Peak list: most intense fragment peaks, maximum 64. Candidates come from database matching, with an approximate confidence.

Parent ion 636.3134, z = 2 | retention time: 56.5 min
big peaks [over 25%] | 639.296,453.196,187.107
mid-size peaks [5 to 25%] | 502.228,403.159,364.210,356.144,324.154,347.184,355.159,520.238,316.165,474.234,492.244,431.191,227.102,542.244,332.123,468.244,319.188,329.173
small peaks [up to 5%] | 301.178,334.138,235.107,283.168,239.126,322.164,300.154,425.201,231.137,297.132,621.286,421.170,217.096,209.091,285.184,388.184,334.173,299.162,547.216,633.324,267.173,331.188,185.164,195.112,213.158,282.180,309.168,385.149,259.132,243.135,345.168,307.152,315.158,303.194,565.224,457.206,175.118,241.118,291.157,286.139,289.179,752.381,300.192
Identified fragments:
ion	m/z
int(VI-28)	185.164
y2	187.107
int(PP)	195.112
int(PE-18)	209.091
int(VI)	213.158
int(FS-18)	217.096
int(PE)	227.102
int(FS)	235.107
int(SVI-18)	282.180
int(SVI)	300.192
int(FSV-18)	316.165
int(PPE)	324.154
b3	334.138
int(FSV)	334.173
int(PEE)	356.144
b4-18	403.159
b4	421.170
int(PPEE)	453.196
a5	492.244
b5-18	502.228
b5	520.238
y5	542.244
y6-18	621.286
b6	633.324
y6	639.296
y7	752.381
Assignment: ADFSVIPPEEPA [0.99]
Mods: none; Precursor mass error: +3.2 ppm; Intensity explained: 68%; Residues whose order the peaks leave open: A1-F3, P8-E10, P11-A12

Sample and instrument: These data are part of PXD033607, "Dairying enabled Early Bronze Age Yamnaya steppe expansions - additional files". Sample details: organism: Homo sapiens; material: dental calculus. Enzyme used for proteolysis: trypsin. The fragmentation method was HCD, and the measurements were made on Q Exactive HF.